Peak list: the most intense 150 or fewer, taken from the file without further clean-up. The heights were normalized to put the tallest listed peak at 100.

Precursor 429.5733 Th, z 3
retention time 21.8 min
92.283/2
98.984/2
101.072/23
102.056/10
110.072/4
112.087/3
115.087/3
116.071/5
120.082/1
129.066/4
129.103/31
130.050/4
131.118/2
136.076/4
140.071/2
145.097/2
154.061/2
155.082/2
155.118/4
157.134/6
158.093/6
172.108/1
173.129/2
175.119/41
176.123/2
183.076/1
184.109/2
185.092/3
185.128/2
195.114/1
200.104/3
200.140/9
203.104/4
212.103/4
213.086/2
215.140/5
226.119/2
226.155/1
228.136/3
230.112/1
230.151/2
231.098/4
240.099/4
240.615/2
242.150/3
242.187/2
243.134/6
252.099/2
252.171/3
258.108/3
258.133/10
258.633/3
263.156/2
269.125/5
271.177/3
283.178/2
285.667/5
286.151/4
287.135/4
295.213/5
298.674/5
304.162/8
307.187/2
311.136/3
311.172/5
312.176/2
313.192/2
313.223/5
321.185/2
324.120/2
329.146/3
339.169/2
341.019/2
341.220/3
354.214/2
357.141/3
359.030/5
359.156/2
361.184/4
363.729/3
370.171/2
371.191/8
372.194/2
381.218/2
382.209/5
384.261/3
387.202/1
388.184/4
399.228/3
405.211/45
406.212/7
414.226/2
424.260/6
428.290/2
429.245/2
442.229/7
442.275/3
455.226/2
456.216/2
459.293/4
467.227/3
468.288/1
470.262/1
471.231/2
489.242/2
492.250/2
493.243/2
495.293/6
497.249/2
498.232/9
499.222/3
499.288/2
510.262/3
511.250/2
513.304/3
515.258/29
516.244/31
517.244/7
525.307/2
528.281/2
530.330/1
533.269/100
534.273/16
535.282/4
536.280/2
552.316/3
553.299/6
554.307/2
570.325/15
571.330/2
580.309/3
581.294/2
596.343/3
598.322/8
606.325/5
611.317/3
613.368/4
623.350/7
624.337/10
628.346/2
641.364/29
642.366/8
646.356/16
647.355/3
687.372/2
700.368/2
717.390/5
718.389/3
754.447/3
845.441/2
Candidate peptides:
  AKLEQAIQTER (98%)
PTMs: none | Molecular formula: C54H95N17O19 | Precursor mass error: -0.7 ppm | Matched intensity: 69% | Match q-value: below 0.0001 | Precursor neutral mass: 1285.698 Da
Peaks accounted for: 175.119 = y1, 304.162 = y2, 405.211 = y3, 533.269 = y4, 646.356 = y5, 717.390 = y6, 200.140 = b2, 313.223 = b3, 570.325 = b5, 285.667 = b5 2+, 641.364 = b6, 321.185 = b6 2+, 754.447 = b7, 158.093 = y1-NH3, 286.151 = y2-H2O, 287.135 = y2-NH3, 387.202 = y3-H2O, 388.184 = y3-NH3, 515.258 = y4-H2O, 516.244 = y4-NH3, 258.133 = y4-H2O 2+, 628.346 = y5-H2O, 700.368 = y6-NH3, 414.226 = y7-H2O 2+, 295.213 = b3-H2O, 424.260 = b4-H2O, 552.316 = b5-H2O, 553.299 = b5-NH3, 623.350 = b6-H2O, 624.337 = b6-NH3, 613.368 = a6, 157.134 = AI-CO internal, 172.108 = QA-CO internal, 185.128 = AI internal, 200.104 = QA internal, 203.104 = TE-CO internal, 212.103 = QT-H2O internal, 213.086 = TE-H2O internal, 215.140 = LE-CO internal, 230.112 = QT internal, 231.098 = TE internal, 240.099 = EQ-H2O internal, 242.150 = IQ internal, 242.187 = KL internal, 243.134 = LE internal, 258.108 = EQ internal, 311.136 = EQA-H2O internal, 329.146 = EQA internal, 359.156 = QTE internal, 371.191 = LEQ internal, 442.229 = LEQA internal, 499.288 = KLEQ internal, 101.072 = Q immonium, 102.056 = E immonium, 112.087 = R-NH3 immonium, 176.123 = y1 isotope, 258.633 = y4-H2O 2+ isotope, 372.194 = LEQ internal isotope, 406.212 = y3 isotope, 517.244 = y4-NH3 isotope, 534.273 = y4 isotope, 554.307 = b5-NH3 isotope, 571.330 = b5 isotope, 642.366 = b6 isotope, 647.355 = y5 isotope, 718.389 = y6 isotope

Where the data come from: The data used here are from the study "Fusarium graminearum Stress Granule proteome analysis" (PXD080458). Sample source (organism): Fusarium graminearum. Experimental condition: extract: stress granule-enriched fraction. For digestion, trypsin was used. Instrument = Q Exactive.